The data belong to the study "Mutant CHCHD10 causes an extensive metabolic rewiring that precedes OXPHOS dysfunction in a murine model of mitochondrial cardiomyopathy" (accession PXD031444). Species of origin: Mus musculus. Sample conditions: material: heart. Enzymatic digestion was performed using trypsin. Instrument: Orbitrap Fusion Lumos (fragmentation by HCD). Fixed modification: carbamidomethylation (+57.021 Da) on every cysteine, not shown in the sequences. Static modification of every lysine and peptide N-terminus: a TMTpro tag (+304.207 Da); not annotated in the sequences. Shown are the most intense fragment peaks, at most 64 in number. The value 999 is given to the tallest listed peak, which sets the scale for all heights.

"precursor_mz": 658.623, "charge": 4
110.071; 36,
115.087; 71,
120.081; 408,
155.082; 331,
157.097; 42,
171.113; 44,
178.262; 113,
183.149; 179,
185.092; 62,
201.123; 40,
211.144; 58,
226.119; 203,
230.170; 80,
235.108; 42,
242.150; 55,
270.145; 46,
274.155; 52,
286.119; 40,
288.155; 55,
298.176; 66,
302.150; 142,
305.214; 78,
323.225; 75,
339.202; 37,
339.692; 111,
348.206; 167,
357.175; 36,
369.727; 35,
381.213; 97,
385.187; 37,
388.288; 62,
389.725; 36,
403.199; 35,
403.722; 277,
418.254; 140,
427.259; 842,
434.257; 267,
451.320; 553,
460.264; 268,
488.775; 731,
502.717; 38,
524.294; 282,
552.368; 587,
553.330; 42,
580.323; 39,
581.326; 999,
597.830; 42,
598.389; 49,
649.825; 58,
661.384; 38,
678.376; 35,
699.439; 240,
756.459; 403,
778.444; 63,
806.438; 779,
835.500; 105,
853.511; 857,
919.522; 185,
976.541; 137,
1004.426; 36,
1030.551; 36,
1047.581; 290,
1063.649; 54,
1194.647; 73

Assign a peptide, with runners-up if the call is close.
- EFPQLGAFSSLSPIPGFTK 99%

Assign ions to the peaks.
imm. F 120.08
int PG 155.08
int SP-CO 157.10
int LG 171.11
int PI-CO 183.15
int SP 185.09
int SL 201.12
int PI 211.14
int PQ 226.12
int FS 235.11
int QL 242.15
int SSL-H2O 270.15
int SSL 288.16
int LSP 298.18
int PGF 302.15
whole tag 305.21
int PQL 339.20
y4-H2O^2 369.73
int PGFT 403.20
y5-H2O^2 418.25
y5^2 427.26
b1 434.26
y1 451.32
y2 552.37
a2 553.33
b2 581.33
b3 678.38
y3 699.44
y4 756.46
a4 778.44
b4 806.44
y5-H2O 835.50
y5 853.51
b5 919.52
b6 976.54
b7-NH3 1030.55
b7 1047.58
y7 1063.65
b8 1194.65

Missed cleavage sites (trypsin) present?
No missed cleavages.

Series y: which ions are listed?
y1, y2, y3, y4, y5 and y7.